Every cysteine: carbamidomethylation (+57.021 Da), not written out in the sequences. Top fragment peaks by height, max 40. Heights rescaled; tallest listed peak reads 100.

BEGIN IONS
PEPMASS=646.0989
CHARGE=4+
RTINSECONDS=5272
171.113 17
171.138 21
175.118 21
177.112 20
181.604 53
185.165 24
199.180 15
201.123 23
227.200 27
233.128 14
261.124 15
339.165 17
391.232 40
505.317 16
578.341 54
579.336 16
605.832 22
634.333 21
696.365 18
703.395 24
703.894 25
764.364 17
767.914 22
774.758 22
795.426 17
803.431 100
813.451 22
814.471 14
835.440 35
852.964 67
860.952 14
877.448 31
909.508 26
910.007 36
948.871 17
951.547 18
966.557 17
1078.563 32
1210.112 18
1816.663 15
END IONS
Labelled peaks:
- 803.431: y14++
- 852.964: y15++
- 578.341: y4+
- 910.007: y16++ isotope
- 835.440: y7+
- 877.448: b8+
- 909.508: y16++
- 703.894: y12++ isotope
- 703.395: y12++
- 767.914: y13++
- 764.364: b7+
- 261.124: b2+
- 233.128: a2+
Interpretation: YPSATMLLVAELSKEIAADFRQK
Reliability: high
Chemical formula: C116H189N29O35S | Theoretical neutral mass: 2580.3622 Da | Precursor mass error: +1.7 ppm | Bonds covered: 8 of 22 | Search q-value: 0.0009 | Neutral mass: 2580.366 Da

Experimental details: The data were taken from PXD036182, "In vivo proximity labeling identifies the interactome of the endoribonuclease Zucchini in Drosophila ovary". The sample analysed here came from Drosophila melanogaster. The sample: material: ovary; genotype: transgenic Zucchini-TurboID; treatment: bait: Zucchini-TurboID; extract: streptavidin-enriched biotinylated peptides. Enzyme: trypsin. Which instrument and fragmentation? Orbitrap Eclipse and HCD.